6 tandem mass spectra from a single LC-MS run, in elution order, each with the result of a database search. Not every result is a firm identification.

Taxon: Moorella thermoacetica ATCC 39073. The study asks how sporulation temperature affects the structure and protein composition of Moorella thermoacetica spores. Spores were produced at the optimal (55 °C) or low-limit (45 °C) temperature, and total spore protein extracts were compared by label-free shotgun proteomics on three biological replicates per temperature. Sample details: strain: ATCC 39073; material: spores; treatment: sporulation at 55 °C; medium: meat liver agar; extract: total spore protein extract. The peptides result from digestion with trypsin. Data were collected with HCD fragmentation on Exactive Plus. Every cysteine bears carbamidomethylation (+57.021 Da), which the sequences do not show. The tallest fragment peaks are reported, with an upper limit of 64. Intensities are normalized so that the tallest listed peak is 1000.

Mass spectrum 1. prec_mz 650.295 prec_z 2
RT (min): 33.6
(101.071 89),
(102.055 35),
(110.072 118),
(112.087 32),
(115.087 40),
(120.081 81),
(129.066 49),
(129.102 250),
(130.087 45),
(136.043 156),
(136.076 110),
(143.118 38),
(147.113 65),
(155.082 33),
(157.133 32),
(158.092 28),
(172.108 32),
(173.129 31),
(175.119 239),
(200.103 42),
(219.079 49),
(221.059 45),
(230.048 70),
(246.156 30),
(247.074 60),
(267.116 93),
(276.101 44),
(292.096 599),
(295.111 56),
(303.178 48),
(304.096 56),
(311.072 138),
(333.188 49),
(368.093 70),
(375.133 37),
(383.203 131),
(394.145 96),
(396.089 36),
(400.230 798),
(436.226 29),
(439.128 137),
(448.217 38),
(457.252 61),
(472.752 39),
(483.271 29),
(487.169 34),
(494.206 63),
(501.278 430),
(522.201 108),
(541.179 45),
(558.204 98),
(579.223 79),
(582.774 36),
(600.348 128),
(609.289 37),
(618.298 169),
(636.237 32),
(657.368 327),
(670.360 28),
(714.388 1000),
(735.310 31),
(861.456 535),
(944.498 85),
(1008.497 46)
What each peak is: 175.119 = y1 | 246.156 = y2 | 303.178 = y3 | 400.230 = y4 | 501.278 = y5 | 600.348 = y6 | 657.368 = y7 | 714.388 = y8 | 861.456 = y9 | 1008.497 = y10 | 129.066 = b2 | 292.096 = b3 | 439.128 = b4 | 158.092 = y1-NH3 | 383.203 = y4-NH3 | 483.271 = y5-H2O | 944.498 = y10-CH4SO | 375.133 = b4-CH4SO | 522.201 = b5-CH4SO | 579.223 = b6-CH4SO | 735.310 = b8-CH4SO | 101.071 = a2 | 618.298 = precursor-CH4SO(2+) | 155.082 = int(PG) | 221.059 = int(GM(+31.99)) | 267.116 = int(M(+15.99)F-CO) | 295.111 = int(M(+15.99)F) | 311.072 = int(M(+31.99)M(+15.99)) | 368.093 = int(GM(+31.99)M(+15.99)) | 112.087 = R-NH3 immonium | 120.081 = F immonium
Best candidate: AGM(+31.99)M(+15.99)FGGVTPGAR
Posterior probability: 90%

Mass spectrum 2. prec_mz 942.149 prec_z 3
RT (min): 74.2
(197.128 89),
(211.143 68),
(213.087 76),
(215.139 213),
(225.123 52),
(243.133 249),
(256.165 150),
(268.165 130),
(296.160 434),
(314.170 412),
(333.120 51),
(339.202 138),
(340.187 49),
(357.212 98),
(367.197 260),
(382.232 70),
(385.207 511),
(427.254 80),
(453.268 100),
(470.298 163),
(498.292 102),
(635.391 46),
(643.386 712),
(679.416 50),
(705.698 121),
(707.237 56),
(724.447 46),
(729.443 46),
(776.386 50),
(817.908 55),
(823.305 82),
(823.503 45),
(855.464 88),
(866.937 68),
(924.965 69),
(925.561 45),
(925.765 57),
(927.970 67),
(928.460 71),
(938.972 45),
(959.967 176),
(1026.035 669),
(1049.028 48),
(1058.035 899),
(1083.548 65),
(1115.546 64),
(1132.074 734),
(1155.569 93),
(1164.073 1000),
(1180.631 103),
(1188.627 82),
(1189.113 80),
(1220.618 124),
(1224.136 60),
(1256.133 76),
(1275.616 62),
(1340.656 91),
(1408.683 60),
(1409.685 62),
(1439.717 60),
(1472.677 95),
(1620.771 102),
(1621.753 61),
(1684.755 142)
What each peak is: 643.386 = y6 | 855.464 = y8 | 866.937 = y15(2+) | 959.967 = y17(2+) | 1058.035 = y19(2+) | 1115.546 = y20(2+) | 1164.073 = y21(2+) | 1220.618 = y22(2+) | 1256.133 = y23(2+) | 243.133 = b2 | 314.170 = b3 | 385.207 = b4 | 498.292 = b5 | 927.970 = y17-CH4SO(2+) | 1026.035 = y19-CH4SO(2+) | 1049.028 = y19-H2O(2+) | 1083.548 = y20-CH4SO(2+) | 1132.074 = y21-CH4SO(2+) | 1155.569 = y21-NH3(2+) | 1224.136 = y23-CH4SO(2+) | 225.123 = b2-H2O | 296.160 = b3-H2O | 367.197 = b4-H2O | 215.139 = a2 | 357.212 = a4 | 470.298 = a5 | 197.128 = int(PV) | 211.143 = int(LP) | 213.087 = int(PD) | 256.165 = int(LAA)
Best candidate: ELAALPDPVGEVTSM(+15.99)WTRPN(+0.98)GLQIGR
Posterior probability: 60%
Competing matches: ELAALPDPVGEVTSMW(+15.99)TRPN(+0.98)GLQIGR, 30%

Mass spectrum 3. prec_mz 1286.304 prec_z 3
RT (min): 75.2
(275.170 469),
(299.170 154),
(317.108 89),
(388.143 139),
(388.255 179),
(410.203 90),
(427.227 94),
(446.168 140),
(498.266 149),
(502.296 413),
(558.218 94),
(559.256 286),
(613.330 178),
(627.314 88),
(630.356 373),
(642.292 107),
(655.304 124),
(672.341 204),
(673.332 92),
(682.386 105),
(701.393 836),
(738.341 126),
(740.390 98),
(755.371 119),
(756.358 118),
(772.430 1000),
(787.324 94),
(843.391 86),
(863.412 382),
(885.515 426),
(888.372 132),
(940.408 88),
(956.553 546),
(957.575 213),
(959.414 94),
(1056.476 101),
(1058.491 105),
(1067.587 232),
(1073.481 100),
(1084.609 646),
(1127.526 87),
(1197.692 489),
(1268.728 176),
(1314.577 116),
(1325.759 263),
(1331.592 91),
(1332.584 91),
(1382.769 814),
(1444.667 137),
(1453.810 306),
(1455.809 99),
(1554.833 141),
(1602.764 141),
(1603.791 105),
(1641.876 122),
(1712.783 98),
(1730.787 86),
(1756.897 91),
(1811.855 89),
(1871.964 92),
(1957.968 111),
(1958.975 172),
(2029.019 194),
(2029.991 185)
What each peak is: 275.170 = y3 | 388.255 = y4 | 502.296 = y5 | 630.356 = y6 | 701.393 = y7 | 772.430 = y8 | 885.515 = y9 | 956.553 = y10 | 1084.609 = y11 | 1197.692 = y12 | 1268.728 = y13 | 1325.759 = y14 | 1382.769 = y15 | 1453.810 = y16 | 1641.876 = y18 | 1756.897 = y19 | 1957.968 = y21 | 2029.019 = y22 | 559.256 = b5 | 672.341 = b6 | 1331.592 = b12 | 1444.667 = b13 | 613.330 = y6-NH3 | 1067.587 = y11-NH3 | 655.304 = b6-NH3 | 755.371 = b7-H2O | 756.358 = b7-NH3 | 843.391 = b8-NH3 | 1314.577 = b12-NH3 | 1712.783 = b16-NH3 | 1811.855 = b17-NH3 | 299.170 = int(NAL) | 317.108 = int(SNN(+0.98)) | 388.143 = int(ASND) | 427.227 = int(AQNL) | 446.168 = int(MENA) | 1958.975 = y21 13C
Best candidate: IMENALTSNN(+0.98)NQIDAVVASNDSTAGGAIQALAAQNLAGK
Posterior probability: 30%
Competing matches: IMENALTSN(+0.98)NNQIDAVVASNDSTAGGAIQALAAQNLAGK, 30%; IMENALTSNNN(+0.98)QIDAVVASNDSTAGGAIQALAAQNLAGK, 30%

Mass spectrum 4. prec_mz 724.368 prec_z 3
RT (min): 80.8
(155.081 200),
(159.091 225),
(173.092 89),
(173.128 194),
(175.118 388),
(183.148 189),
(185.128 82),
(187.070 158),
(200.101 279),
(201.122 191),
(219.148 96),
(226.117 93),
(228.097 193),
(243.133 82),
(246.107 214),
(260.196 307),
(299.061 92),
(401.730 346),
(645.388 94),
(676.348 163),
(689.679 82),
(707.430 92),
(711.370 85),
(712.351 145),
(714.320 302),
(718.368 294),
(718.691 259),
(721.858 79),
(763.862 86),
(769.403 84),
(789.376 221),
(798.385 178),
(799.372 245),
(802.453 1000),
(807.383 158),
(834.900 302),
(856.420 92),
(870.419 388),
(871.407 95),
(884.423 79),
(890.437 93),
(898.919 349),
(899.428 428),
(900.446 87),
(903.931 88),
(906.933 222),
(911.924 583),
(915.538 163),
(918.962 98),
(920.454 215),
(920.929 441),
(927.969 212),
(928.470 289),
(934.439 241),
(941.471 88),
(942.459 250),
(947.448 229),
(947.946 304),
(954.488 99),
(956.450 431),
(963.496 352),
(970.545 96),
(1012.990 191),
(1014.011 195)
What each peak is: none made
Best candidate: none found

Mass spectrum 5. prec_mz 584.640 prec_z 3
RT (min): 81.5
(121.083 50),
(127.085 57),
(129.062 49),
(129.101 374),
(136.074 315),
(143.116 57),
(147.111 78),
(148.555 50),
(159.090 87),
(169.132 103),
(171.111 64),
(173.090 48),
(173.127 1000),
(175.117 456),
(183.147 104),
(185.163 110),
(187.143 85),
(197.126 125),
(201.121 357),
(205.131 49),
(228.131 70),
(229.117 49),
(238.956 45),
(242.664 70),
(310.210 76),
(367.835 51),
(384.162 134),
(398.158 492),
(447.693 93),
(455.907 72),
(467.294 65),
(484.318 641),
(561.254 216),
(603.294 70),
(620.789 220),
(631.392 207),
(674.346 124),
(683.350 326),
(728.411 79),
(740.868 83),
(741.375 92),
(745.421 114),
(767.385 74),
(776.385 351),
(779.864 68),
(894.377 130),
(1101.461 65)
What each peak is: 175.117 = y1 | 484.318 = y4 | 242.664 = y4(2+) | 631.392 = y5 | 745.421 = y6 | 683.350 = y12(2+) | 740.868 = y13(2+) | 776.385 = y14(2+) | 201.121 = b2 | 894.377 = b9 | 467.294 = y4-NH3 | 728.411 = y6-NH3 | 674.346 = y12-H2O(2+) | 767.385 = y14-H2O(2+) | 173.127 = a2 | 143.116 = int(LG-CO) | 169.132 = int(PV-CO) | 171.111 = int(LG) | 197.126 = int(PV) | 228.131 = int(IN) | 229.117 = int(DL) | 310.210 = int(PVI) | 741.375 = y13(2+) 13C
Best candidate: SLADLGAEVINFPVIR with a calcium ion in place of two protons (+37.947 Da); the site is not settled
Posterior probability: 90%

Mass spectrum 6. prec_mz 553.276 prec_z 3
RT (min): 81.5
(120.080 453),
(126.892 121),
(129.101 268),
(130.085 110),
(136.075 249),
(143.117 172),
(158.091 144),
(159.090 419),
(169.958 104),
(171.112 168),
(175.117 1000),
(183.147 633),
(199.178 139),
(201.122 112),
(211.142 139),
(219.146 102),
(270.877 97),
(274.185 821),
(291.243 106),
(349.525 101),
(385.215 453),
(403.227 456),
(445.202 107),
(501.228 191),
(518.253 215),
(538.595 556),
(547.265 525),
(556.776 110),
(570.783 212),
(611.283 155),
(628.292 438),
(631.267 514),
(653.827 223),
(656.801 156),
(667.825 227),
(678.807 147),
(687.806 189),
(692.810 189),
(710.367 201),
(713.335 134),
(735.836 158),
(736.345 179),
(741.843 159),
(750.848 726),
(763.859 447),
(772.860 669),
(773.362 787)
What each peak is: 175.117 = y1 | 274.185 = y2 | 403.227 = y3 | 518.253 = y4 | 631.267 = y11(2+) | 687.806 = y12(2+) | 772.860 = y14(2+) | 171.112 = b2 | 158.091 = y1-NH3 | 385.215 = y3-H2O | 501.228 = y4-NH3 | 678.807 = y12-H2O(2+) | 735.836 = y13-NH3(2+) | 763.859 = y14-H2O(2+) | 143.117 = a2 | 547.265 = precursor-H2O(3+) | 201.122 = int(IS) | 120.080 = F immonium | 773.362 = y14(2+) 13C
Best candidate: LGLISFLTAGEDEVR and a calcium ion in place of two protons (+37.947 Da), position not fixed by the fragments
Posterior probability: 90%